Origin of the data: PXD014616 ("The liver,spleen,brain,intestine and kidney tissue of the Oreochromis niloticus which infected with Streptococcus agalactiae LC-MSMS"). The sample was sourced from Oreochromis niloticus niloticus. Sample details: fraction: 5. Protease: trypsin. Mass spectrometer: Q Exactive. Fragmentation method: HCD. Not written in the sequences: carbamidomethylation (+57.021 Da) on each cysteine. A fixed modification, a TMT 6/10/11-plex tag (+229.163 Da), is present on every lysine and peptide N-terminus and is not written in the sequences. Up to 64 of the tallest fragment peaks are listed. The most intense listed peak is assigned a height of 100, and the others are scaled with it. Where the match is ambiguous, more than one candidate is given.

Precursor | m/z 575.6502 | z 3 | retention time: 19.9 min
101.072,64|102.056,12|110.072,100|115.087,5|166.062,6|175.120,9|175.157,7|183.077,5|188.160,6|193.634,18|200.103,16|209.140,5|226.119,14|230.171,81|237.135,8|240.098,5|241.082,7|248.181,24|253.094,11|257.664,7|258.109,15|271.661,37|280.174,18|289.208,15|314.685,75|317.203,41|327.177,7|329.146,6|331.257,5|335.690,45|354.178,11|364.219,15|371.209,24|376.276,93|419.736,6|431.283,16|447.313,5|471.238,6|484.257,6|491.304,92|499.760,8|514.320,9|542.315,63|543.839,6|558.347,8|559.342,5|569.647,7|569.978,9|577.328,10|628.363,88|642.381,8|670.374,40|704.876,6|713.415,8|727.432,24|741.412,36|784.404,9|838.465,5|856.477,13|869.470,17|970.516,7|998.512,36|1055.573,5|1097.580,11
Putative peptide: SPQQAQEVHDK
How sure: 0.99
Other contenders: none
Mods: only the fixed ones
Mass error: +1.7 ppm
Explained intensity: 78%
Bond coverage: 9 of 10
Protein match: Triosephosphate isomerase (TPI1, A0A669F7U7)
Protein positions: 176-186
Organism: Oreochromis niloticus
Neutral mass: 1723.929 Da
Cleavage: one end was not made by the enzyme
Ions assigned: {"101.072": "imm(Q)", "102.056": "imm(E)", "110.072": "imm(H)", "200.103": "internal-QA", "209.140": "internal-VH-CO", "226.119": "internal-PQ", "230.171": "intact tag", "237.135": "internal-VH", "240.098": "internal-QE-H2O", "253.094": "internal-HD", "258.109": "internal-QE", "289.208": "a1", "314.685": "y3²⁺", "317.203": "b1", "329.146": "internal-AQE", "354.178": "internal-PQQ", "364.219": "y4²⁺", "376.276": "y1", "419.736": "y5-H2O²⁺", "484.257": "y6-NH3²⁺", "491.304": "y2", "514.320": "a3", "542.315": "b3", "569.647": "precursor-H2O³⁺", "569.978": "precursor-NH3³⁺", "628.363": "y3", "642.381": "a4", "670.374": "b4", "704.876": "y10²⁺", "713.415": "a5", "727.432": "y4", "741.412": "b5", "838.465": "y5-H2O", "856.477": "y5", "869.470": "b6", "970.516": "a7", "998.512": "b7", "1055.573": "y7", "1097.580": "b8"}